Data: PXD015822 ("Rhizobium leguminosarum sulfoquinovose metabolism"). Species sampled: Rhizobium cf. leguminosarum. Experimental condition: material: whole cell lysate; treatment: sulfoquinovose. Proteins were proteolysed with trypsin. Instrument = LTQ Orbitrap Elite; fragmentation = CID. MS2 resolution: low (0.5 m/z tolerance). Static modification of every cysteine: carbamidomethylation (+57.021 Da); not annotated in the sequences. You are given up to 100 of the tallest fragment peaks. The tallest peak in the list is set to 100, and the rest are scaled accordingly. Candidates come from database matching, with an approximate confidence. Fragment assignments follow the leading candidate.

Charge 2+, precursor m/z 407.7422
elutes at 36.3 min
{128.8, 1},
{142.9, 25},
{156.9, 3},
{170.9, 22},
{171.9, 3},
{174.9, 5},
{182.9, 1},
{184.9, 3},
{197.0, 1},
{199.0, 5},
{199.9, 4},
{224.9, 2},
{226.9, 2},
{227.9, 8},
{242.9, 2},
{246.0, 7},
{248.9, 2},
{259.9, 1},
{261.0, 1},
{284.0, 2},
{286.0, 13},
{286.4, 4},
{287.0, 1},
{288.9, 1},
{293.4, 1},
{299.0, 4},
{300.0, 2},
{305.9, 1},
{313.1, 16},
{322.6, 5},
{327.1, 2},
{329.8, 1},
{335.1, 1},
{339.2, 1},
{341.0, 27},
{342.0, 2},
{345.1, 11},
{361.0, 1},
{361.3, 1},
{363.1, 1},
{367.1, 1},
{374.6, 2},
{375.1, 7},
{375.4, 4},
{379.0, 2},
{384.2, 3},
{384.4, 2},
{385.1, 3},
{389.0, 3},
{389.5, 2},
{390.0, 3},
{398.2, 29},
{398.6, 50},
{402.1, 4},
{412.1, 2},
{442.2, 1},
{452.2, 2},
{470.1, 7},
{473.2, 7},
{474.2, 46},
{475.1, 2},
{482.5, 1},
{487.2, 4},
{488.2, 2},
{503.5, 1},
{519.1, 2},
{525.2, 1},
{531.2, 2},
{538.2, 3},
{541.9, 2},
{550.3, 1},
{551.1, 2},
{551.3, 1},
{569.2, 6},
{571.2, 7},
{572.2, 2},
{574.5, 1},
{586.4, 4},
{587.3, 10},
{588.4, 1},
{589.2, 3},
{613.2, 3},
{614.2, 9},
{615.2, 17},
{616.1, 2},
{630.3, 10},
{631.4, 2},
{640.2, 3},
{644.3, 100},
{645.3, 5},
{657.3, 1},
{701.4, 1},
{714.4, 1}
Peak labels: [(142.9, "a2+"), (170.9, "b2+"), (174.9, "y1+"), (246.0, "y2+"), (313.1, "a4+"), (322.6, "y6++"), (341.0, "b4+"), (345.1, "y3+"), (398.6, "precursor-H2O++"), (470.1, "b5+"), (474.2, "y4+"), (475.1, "y4+ iso1"), (587.3, "y5+"), (588.4, "y5+ iso1"), (640.2, "b7+"), (644.3, "y6+"), (645.3, "y6+ iso1")]
Candidate sequences:
  GIGLEVAR [0.45]
  IGGLEVAR [0.45]